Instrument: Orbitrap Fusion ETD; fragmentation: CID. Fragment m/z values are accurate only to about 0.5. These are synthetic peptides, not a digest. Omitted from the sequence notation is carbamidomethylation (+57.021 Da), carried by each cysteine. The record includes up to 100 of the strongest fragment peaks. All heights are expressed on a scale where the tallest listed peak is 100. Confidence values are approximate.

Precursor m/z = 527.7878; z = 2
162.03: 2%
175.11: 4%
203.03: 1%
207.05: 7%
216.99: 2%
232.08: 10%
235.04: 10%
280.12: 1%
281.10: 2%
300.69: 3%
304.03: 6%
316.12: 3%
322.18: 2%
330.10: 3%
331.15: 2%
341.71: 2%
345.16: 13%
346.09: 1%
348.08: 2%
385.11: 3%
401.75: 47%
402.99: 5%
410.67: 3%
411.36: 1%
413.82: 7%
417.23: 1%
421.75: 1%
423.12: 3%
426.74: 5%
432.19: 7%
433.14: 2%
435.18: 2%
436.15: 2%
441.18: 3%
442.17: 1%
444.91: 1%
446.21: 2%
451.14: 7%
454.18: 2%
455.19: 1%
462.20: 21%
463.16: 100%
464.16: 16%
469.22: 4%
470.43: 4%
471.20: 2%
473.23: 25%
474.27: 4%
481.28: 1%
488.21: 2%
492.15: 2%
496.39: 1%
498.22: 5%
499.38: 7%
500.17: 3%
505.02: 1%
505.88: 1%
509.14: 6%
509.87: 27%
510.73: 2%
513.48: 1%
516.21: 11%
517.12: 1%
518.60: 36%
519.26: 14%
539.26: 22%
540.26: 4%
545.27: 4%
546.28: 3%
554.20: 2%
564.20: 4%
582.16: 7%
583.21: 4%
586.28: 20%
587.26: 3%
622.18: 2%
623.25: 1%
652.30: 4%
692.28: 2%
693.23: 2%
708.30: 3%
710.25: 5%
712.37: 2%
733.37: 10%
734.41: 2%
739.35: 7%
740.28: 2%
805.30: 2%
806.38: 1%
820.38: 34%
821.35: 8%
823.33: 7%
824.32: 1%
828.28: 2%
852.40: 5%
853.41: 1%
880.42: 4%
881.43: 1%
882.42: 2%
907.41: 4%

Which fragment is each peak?
y1 +R 175.11, y2 +G 232.08, y3 +I 345.16, y4 +Q 473.23, y5 +L 586.28, y6 +F 733.37, y7 +S 820.38, y8 +S 907.41, b2 +FS 235.04, b4 +SF 469.22, b5 +L 582.16, b6 +Q 710.25, b7 +I 823.33, b8 +G 880.42, y7-18(2+) 401.75, b2-18 216.99, b3-18 304.03, b4-18 451.14, b5-18 564.20, a2 207.05, a4 441.18, a5 554.20, a8 852.40, prec-18(2+) 518.60, y4 isotope 474.27, b5 isotope 583.21, y5 isotope 587.26, y6 isotope 734.41, y7 isotope 821.35, b7 isotope 824.32, b8 isotope 881.43

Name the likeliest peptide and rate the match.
{"FSSFLQIGR": "99%"}